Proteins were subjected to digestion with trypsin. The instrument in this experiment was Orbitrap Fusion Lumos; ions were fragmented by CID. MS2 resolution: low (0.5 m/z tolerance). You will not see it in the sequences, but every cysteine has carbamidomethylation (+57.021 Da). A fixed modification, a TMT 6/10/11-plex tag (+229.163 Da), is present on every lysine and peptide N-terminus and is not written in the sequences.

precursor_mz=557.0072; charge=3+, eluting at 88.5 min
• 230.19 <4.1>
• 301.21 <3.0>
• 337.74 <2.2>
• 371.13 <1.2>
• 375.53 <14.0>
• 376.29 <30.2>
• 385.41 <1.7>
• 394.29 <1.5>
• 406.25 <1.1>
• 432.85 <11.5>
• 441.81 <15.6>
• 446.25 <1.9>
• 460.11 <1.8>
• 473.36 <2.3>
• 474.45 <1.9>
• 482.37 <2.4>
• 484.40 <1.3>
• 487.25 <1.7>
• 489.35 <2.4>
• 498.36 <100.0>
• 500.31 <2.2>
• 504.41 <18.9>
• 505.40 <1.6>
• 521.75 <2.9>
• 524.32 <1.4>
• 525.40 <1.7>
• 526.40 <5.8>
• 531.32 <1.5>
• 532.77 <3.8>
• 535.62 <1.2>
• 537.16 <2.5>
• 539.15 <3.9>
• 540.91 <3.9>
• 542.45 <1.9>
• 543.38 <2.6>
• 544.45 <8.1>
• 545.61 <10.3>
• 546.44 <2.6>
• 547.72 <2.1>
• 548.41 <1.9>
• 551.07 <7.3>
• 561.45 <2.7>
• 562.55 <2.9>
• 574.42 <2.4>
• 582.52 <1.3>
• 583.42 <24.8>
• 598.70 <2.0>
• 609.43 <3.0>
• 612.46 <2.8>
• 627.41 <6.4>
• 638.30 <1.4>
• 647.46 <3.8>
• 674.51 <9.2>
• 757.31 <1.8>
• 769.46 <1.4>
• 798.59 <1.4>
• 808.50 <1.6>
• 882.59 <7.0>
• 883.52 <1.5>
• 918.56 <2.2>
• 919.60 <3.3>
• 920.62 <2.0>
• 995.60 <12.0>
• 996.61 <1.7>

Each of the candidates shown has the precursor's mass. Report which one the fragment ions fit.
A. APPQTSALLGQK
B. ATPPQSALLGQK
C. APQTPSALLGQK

Answer: C, APQTPSALLGQK. For the b and y ions, the match counts are 11 for A, 11 for B and 13 for C.

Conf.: 99%
Identified fragments: 376.29 [y1], 504.41 [y2], 561.45 [y3], 674.51 [y4], 337.74 [y4++], 473.36 [y7++], 301.21 [b1], 526.40 [b3], 627.41 [b4], 882.59 [b7], 441.81 [b7++], 995.60 [b8], 583.42 [b10++], 647.46 [b11++], 543.38 [y3-H2O], 544.45 [y3-NH3], 609.43 [b4-H2O], 432.85 [b7-H2O++], 489.35 [b8-H2O++], 574.42 [b10-H2O++], 498.36 [a3 or b8++], 505.40 [y2 M+1], 883.52 [b7 M+1], 996.61 [b8 M+1]